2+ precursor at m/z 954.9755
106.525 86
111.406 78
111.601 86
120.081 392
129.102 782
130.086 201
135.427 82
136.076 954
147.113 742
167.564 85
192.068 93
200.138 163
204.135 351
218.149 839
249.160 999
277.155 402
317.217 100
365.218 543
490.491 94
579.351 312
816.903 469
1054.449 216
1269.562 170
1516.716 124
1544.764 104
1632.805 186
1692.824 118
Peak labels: 147.113 = y1 | 218.149 = y2 | 365.218 = y3 | 579.351 = y5 | 1632.805 = y16 | 816.903 = y16 2+ | 277.155 = b2 | 129.102 = y1-H2O | 130.086 = y1-NH3 | 200.138 = y2-H2O | 249.160 = a2 | 120.081 = F immonium | 136.076 = Y immonium
Peptide: IYPGENVGRGGDDTLFAK - strong
Mods: none
Elemental formula: C84H129N23O28
Monoisotopic mass: 1907.9377 Da
Mass error: -0.7 ppm
Backbone bonds with an ion: 5 of 17
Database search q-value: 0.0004
Observed mass: 1907.936 Da

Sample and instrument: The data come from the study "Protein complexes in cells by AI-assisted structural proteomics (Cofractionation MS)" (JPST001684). Taxonomy: Bacillus subtilis subsp. subtilis str. 168. Sample conditions: strain: 168. Proteins were digested with trypsin. The data come from Q Exactive.